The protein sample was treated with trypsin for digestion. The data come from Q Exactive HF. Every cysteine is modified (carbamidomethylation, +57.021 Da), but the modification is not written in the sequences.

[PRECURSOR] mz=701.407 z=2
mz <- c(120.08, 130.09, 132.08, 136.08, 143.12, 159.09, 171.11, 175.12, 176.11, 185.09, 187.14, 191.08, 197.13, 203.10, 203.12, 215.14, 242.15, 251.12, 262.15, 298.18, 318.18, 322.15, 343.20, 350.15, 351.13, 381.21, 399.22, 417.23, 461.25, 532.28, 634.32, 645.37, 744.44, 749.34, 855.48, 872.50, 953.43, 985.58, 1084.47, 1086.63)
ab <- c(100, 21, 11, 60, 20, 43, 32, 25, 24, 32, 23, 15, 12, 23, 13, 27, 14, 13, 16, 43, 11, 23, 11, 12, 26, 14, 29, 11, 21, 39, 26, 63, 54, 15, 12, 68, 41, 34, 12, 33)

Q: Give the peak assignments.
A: y1 at 175.12, y4 at 461.25, y5 at 532.28, y6 at 645.37, y7 at 744.44, y8 at 872.50, y9 at 985.58, y10 at 1086.63, b2 at 203.10, b4 at 417.23, b2-H2O at 185.09, b3-H2O at 298.18, b4-H2O at 399.22, internal-TL-CO at 187.14, internal-TL-H2O at 197.13, internal-TL at 215.14, internal-LQ at 242.15, internal-TLQ at 343.20

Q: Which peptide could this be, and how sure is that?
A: TTLTLQVIASAQR - 99%

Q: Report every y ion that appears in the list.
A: y1, y4, y5, y6, y7, y8, y9 and y10.